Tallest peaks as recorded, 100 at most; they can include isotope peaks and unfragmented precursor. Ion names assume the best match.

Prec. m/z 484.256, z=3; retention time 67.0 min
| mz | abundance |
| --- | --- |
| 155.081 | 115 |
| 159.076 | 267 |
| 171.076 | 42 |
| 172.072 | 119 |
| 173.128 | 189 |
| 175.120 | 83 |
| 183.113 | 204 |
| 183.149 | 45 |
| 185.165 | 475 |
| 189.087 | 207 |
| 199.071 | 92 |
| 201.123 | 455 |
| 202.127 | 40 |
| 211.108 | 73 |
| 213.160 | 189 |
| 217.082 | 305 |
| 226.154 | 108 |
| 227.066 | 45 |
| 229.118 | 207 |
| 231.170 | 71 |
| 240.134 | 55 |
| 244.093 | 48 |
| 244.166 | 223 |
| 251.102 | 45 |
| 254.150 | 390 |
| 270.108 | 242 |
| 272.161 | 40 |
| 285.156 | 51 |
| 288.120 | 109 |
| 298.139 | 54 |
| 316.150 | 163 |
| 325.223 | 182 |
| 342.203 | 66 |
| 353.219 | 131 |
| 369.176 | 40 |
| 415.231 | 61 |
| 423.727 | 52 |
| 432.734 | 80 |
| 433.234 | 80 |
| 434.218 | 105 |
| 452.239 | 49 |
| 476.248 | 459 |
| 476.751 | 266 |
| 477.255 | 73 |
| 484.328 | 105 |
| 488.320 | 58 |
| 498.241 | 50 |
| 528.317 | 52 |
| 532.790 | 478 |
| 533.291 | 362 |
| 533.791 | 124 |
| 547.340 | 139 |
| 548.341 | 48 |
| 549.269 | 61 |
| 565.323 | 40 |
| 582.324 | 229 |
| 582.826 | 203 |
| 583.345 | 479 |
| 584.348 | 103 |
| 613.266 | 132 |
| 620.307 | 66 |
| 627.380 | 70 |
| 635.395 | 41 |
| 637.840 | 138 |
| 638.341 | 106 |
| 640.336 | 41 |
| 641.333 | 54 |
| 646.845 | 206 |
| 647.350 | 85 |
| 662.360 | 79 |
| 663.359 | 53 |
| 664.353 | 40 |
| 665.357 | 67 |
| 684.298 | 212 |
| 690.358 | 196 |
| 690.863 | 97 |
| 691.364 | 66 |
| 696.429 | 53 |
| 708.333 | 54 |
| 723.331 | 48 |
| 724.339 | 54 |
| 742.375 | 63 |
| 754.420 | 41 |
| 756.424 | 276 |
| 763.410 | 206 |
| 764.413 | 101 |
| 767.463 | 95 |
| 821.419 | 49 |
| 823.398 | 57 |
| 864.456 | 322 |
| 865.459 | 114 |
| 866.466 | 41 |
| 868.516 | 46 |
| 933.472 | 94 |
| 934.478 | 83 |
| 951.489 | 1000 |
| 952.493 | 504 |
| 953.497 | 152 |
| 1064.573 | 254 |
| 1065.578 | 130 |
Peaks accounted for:
y_2 +PK 244.166
y_4 +RF 547.340
y_5 +D 662.360
y_6 +T 763.410
y_7 +T 864.456
y_7^2 432.734
y_8 +S 951.489
y_8^2 476.248
y_9 +I 1064.573
y_9^2 532.790
y_10^2 +V 582.324
y_11^2 +E 646.845
y_12^2 +S 690.358
b_2 +AS 159.076
b_3 +E 288.120
y_2-H2O 226.154
y_7-H2O^2 423.727
y_8-H2O 933.472
y_11-H2O^2 637.840
b_3-H2O 270.108
b_4-H2O 369.176
internal-SEV-H2O 298.139
internal-SEV 316.150
y_7^2 M+1 433.234
y_8^2 M+1 476.751
y_8^2 M+2 477.255
y_9^2 M+1 533.291
y_9^2 M+2 533.791
y_4 M+1 548.341
y_10^2 M+1 582.826
y_11-H2O^2 M+1 638.341
y_11^2 M+1 647.350
y_5 M+1 663.359
y_12^2 M+1 690.863
y_12^2 M+2 691.364
y_6 M+1 764.413
y_7 M+1 865.459
y_7 M+2 866.466
y_8-H2O M+1 934.478
y_8 M+1 952.493
y_8 M+2 953.497
y_9 M+1 1065.578
Assignment: ASEVISTTDRFPK 99%
PTMs: none
Formula: C63H103N17O22
Matched intensity: 54%
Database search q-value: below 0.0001
Precursor neutral mass: 1449.746 Da
Residues whose order the peaks leave open: R10-F11, P12-K13
Probably mixed in: VIEVLGNPK/2 at m/z 484.79, with b_2 213.160, b_3 342.203, y_4 415.231, y_5 528.317, y_6 627.380, y_7 756.424

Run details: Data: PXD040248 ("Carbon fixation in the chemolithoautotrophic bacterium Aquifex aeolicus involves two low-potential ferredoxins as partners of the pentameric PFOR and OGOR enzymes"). The sample was prepared from Aquifex aeolicus. Sample details: strain: VF5; material: cells; medium: SME mineral medium with thiosulfate under H2/CO2; time: late exponential phase; extract: total protein extract (5% SDS), S-Trap digestion. Enzymatic digestion was performed using trypsin. Which instrument and fragmentation? Q Exactive and HCD.